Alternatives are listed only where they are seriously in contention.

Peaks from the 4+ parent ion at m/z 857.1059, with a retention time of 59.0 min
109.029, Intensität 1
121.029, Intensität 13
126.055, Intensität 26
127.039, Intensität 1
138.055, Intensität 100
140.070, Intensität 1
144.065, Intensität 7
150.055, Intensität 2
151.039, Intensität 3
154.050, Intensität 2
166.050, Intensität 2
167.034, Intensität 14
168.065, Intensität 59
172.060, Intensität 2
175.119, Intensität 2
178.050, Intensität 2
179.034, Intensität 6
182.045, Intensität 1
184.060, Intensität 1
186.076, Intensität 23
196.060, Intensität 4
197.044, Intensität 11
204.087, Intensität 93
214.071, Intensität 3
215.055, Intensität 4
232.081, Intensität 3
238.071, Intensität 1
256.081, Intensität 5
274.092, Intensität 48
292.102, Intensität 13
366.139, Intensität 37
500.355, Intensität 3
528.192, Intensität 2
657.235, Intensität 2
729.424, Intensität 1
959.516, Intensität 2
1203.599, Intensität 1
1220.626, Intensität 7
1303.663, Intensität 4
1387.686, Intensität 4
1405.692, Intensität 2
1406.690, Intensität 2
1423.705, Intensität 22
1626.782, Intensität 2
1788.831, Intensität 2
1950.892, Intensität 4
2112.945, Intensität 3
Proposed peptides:
1) N[Glycan:HexNAc4Hex5NeuAc2]FTENDLLVR (90%)
Calculated mass: 3424.3921 Da | Explained intensity: 78% | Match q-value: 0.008 | Protein: Prothrombin (F2, F7BFJ1) | Residues: 416-425 | Taxon: Equus caballus
Peak labels:
  175.119 y1
  500.355 y4
  729.424 y6
  959.516 y8
  138.055 HexNAc fragment
  144.065 HexNAc fragment
  168.065 HexNAc-2H2O
  186.076 HexNAc-H2O
  204.087 HexNAc
  274.092 NeuAc-H2O
  292.102 NeuAc
  366.139 HexHexNAc
  528.192 Hex2HexNAc
  657.235 HexHexNAcNeuAc
  1220.626 Y0
  1423.705 Y1
  1626.782 Y2
  1788.831 Y3
  1950.892 Y4
  2112.945 Y5

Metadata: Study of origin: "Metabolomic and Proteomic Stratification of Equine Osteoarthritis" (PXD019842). Material from Equus caballus was analysed. Sample details: material: synovial fluid; extract: ProteoMiner depleted. Digested with trypsin. Tandem mass spectra were obtained on Q Exactive.